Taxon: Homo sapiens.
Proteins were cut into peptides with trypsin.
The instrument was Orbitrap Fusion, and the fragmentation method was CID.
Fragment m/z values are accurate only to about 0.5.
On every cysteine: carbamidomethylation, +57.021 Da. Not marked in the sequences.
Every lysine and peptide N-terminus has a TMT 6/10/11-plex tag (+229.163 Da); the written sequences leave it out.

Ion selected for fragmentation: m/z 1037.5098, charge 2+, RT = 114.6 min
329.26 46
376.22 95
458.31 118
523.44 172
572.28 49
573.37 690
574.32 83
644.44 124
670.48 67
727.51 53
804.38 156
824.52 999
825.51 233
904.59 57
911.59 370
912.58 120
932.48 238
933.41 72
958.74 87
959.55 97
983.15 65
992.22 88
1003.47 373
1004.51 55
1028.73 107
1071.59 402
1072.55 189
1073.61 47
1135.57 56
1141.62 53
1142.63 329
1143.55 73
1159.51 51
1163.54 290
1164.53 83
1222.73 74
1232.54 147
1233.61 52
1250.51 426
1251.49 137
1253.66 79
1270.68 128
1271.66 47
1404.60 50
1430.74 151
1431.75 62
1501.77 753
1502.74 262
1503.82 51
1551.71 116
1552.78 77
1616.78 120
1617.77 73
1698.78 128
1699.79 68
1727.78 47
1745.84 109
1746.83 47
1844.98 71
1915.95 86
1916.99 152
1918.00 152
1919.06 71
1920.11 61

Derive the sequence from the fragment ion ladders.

The uncharged mass of the precursor at m/z 1037.5098 (2+) is 2073.005 Da.

Take water plus a proton (19.018) as the start and read the y series from the C-terminus:
y1 376.22: +357.20 = K(+229.16)
y2 523.44: +147.22 = F
y3 670.48: +147.04 = F
y4 727.51: +57.03 = G
y5 824.52: +97.01 = P
y6 911.59: +87.07 = S
y7 1071.59: +160.00 = C(+57.02)
y8 1142.63: +71.04 = A
y9 1270.68: +128.05 = Q
y10 1430.74: +160.06 = C(+57.02)
y11 1501.77: +71.03 = A
y12 1616.78: +115.01 = D
y13 1745.84: +129.06 = E
The last y ion falls 328.17 short of MH+, which corresponds to V with the terminal +229.16

Beginning at a proton (1.007), read the b ions from the N-terminus:
b1 329.26: +328.25 = V with the terminal +229.16
b2 458.31: +129.05 = E
b3 573.37: +115.06 = D
b4 644.44: +71.07 = A
b5 804.38: +159.94 = C(+57.02)
b6 932.48: +128.10 = Q
b7 1003.47: +70.99 = A
b8 1163.54: +160.07 = C(+57.02)
b9 1250.51: +86.97 = S
b11 1404.60: +154.09 = possibly G + P
b12 1551.71: +147.11 = F
b13 1698.78: +147.07 = F
What remains between the final b ion and the whole peptide (MH+, less water)? 357.22 = K(+229.16)

The match is VEDACQACSPGFFK (calculated mass 2073.007 Da).

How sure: almost certain
Peaks accounted for: 824.52 [y5]; 1501.77 [y11]; 573.37 [b3]; 1250.51 [b9]; 1071.59 [y7]; 1003.47 [b7]; 911.59 [y6]; 1142.63 [y8]; 1163.54 [b8]; 1502.74 [y11 13C]; 932.48 [b6]; 825.51 [y5 13C]; 1072.55 [y7 13C]; 523.44 [y2]; 804.38 [b5]; 1430.74 [y10]; 1232.54 [b9-H2O]; 1251.49 [b9 13C]; 1698.78 [b13]; 1270.68 [y9]; 644.44 [b4]; 1616.78 [y12]; 912.58 [y6 13C]; 458.31 [b2]; 1551.71 [b12]; 1745.84 [y13]; 1028.73 [precursor-H2O++]; 376.22 [y1]; 574.32 [b3 13C]; 1164.53 [b8 13C]; 1253.66 [y9-NH3]; 1552.78 [b12 13C]; 1143.55 [y8 13C]; 1617.77 [y12 13C]; 933.41 [b6 13C]; 1699.79 [b13 13C]; 670.48 [y3]; 1431.75 [y10 13C]; 904.59 [a6]; 1135.57 [a8]; 1004.51 [b7 13C]; 727.51 [y4]; 1404.60 [b11]; 1727.78 [y13-H2O]; 1271.66 [y9 13C]; 1746.83 [y13 13C]; 329.26 [b1]